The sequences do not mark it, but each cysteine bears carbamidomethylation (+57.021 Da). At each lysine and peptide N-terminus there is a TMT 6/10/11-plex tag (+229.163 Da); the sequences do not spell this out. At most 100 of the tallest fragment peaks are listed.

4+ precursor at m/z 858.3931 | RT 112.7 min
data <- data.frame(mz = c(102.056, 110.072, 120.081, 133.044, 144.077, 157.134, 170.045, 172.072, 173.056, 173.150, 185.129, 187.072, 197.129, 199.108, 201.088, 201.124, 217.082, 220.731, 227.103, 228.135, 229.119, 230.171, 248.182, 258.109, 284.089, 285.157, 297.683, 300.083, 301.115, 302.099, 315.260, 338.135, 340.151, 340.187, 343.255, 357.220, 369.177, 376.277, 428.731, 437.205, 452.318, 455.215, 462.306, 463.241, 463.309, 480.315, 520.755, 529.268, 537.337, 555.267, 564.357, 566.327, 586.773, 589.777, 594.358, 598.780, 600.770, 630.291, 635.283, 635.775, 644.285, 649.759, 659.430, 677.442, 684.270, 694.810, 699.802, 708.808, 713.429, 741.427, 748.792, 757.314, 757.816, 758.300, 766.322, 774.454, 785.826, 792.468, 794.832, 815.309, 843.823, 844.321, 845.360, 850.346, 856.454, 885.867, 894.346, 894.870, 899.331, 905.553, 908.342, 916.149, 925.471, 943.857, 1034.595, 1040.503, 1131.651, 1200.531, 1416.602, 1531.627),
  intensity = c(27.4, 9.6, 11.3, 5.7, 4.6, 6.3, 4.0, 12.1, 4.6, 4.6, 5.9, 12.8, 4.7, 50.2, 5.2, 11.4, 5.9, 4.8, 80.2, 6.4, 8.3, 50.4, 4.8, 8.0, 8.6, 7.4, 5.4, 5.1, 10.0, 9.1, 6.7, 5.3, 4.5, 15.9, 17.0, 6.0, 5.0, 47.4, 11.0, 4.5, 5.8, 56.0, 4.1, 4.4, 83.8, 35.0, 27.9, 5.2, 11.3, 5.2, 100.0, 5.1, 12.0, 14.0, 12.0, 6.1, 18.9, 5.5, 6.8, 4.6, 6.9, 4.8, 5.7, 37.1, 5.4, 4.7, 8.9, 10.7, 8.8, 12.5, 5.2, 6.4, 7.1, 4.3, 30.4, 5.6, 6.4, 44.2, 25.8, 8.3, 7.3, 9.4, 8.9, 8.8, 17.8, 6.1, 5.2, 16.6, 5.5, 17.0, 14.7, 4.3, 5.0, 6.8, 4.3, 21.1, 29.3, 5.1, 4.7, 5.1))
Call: LHGGFDS[+79.9663]DCSEDGEALNGEPELDLTSK, probability 99%
Modified residues: phosphorylation on S7; Elemental formula: C135[13C]8H223N34[15N]2O57PS; Calculated mass: 3429.5325 Da; Precursor error: +3.1 ppm; Explained intensity: 87%; Protein match: GTP-binding protein 1 (Gtpbp1, O08582)
Fragment matches:
- imm(E), 102.056
- imm(H), 110.072
- imm(F), 120.081
- imm(C(cam)), 133.044
- int. NG-CO, 144.077
- int. AL-CO, 157.134
- int. NG, 172.072
- int. DG, 173.056
- int. AL, 185.129
- int. GE, 187.072
- int. EP-CO, 199.108
- int. EA, 201.088
- int. LD-CO, 201.124
- int. SE, 217.082
- int. EP, 227.103
- int. LN, 228.135
- int. LD, 229.119
- whole tag, 230.171
- int. GEA, 258.109
- int. EDG-H2O, 284.089
- int. LNG, 285.157
- b4++, 297.683
- int. NGE, 301.115
- int. EDG, 302.099
- a1, 315.260
- int. PEL, 340.187
- b1, 343.255
- y1, 376.277
- b6++, 428.731
- a2, 452.318
- int. PELD, 455.215
- b2-H2O, 462.306
- b7-H3PO4++, 463.241
- y2, 463.309
- b2, 480.315
- b8-H3PO4++, 520.755
- b3, 537.337
- y3, 564.357
- y8++, 566.327
- b4, 594.358
- b9-H3PO4++, 600.770
- b10-H3PO4++, 644.285
- b9++, 649.759
- y4-H2O, 659.430
- y4, 677.442
- b10-H2O++, 684.270
- b11-H3PO4++, 708.808
- a5, 713.429
- b5, 741.427
- b11-H2O++, 748.792
- b12-H3PO4++, 766.322
- y5-H2O, 774.454
- y5, 792.468
- b13-H3PO4++, 794.832
- b12++, 815.309
- b13++, 843.823
- b13++ iso1, 844.321
- b6, 856.454
- b15-H3PO4++, 894.870
- b14-H2O++, 899.331
- y6, 905.553
- b14++, 908.342
- b7-H3PO4, 925.471
- b15++, 943.857
- y7, 1034.595
- b8-H3PO4, 1040.503
- y8, 1131.651
- b9-H3PO4, 1200.531
- b11-H3PO4, 1416.602
- b12-H3PO4, 1531.627

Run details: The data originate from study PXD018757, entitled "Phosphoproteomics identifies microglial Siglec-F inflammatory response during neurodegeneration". The sample was prepared from Mus musculus. Sample conditions: method: TMT labelled, phosphopeptide enrichment, LC-MS/MS. The digestion used trypsin. The technique used to fragment the peptides was HCD.